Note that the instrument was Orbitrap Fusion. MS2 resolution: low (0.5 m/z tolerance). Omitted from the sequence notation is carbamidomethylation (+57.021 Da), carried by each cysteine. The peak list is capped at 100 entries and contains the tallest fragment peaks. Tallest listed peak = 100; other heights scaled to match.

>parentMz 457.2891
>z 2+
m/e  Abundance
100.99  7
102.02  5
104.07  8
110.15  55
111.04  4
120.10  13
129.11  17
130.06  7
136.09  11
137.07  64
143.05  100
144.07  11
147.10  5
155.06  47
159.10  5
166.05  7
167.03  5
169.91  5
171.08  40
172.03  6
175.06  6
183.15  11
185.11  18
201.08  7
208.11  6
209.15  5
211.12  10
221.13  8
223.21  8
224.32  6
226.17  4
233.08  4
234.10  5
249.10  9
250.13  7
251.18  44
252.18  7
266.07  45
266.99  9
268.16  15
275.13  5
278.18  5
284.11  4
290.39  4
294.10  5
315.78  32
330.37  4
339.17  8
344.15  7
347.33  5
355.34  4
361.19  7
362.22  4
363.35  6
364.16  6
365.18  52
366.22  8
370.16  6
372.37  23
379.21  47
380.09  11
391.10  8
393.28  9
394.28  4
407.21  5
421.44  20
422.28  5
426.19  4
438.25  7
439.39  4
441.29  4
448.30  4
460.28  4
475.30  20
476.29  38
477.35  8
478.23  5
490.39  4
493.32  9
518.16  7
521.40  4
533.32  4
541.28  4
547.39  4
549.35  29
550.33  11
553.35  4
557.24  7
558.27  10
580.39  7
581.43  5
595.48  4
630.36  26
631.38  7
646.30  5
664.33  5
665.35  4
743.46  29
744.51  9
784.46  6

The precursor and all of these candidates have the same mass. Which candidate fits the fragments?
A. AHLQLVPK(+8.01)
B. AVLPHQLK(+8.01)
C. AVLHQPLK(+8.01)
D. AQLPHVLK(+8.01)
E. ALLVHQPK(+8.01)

AVLHQPLK(+8.01), labeled C. b and y ions that find a matching peak: 6 for A, 14 for B, 16 for C, 7 for D and 7 for E.

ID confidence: very strong, 99%
Peak assignments: 155.06 is y_1; 268.16 is y_2; 365.18 is y_3; 493.32 is y_4; 630.36 is y_5; 315.78 is y_5²⁺; 743.46 is y_6; 372.37 is y_6²⁺; 171.08 is b_2; 284.11 is b_3; 211.12 is b_4²⁺; 549.35 is b_5; 646.30 is b_6; 137.07 is y_1-H2O; 251.18 is y_2-NH3; 475.30 is y_4-H2O; 476.29 is y_4-NH3; 266.07 is b_3-H2O; 143.05 is a_2; 393.28 is a_4; 110.15 is imm H; 366.22 is y_3+i; 477.35 is y_4-NH3+i; 550.33 is b_5+i; 631.38 is y_5+i; 744.51 is y_6+i